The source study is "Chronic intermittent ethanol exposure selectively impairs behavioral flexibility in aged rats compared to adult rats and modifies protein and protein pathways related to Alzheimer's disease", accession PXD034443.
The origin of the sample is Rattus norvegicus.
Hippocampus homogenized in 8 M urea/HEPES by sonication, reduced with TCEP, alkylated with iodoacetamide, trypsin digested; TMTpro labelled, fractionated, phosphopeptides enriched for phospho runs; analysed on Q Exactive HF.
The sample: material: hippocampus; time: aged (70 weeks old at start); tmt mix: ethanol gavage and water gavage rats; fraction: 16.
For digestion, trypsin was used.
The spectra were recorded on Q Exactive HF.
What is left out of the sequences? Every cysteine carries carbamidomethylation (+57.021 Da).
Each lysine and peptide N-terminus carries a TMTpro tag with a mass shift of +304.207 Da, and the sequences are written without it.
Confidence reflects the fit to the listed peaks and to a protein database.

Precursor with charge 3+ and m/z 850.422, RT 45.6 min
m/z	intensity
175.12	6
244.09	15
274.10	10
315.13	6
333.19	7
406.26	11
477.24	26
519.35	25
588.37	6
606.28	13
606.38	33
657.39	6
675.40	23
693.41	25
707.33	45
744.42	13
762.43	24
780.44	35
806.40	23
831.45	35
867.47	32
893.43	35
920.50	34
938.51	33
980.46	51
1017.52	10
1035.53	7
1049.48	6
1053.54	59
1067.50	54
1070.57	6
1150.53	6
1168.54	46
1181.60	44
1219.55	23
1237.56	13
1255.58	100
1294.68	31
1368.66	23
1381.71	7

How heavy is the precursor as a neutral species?
(m/z − 1.00728) × 3 = 2548.244 Da.

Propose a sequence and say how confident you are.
{"TISSSSADQLSTSSSVTEGSGTR": "near certain, 99%"}

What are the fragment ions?
1255.58 (y13), 1053.54 (b8), 1067.50 (y11), 980.46 (y10), 1168.54 (y12), 707.33 (y7), 1181.60 (b9), 893.43 (y9), 780.44 (b5), 920.50 (b7-H2O), 938.51 (b7), 606.38 (b3), 867.47 (b6), 1294.68 (b10), 477.24 (y5), 519.35 (b2), 693.41 (b4), 762.43 (b5-H2O), 1368.66 (y14), 806.40 (y8), 675.40 (b4-H2O), 244.09 (int. DQ), 1237.56 (y13-H2O), 606.28 (y6), 406.26 (b1), 274.10 (int. SAD), 1035.53 (b8-H2O), 1381.71 (b11), 333.19 (y3), 175.12 (y1), 315.13 (int. ADQ), 588.37 (b3-H2O), 1049.48 (y11-H2O), 1150.53 (y12-H2O)

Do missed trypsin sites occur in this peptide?
Zero.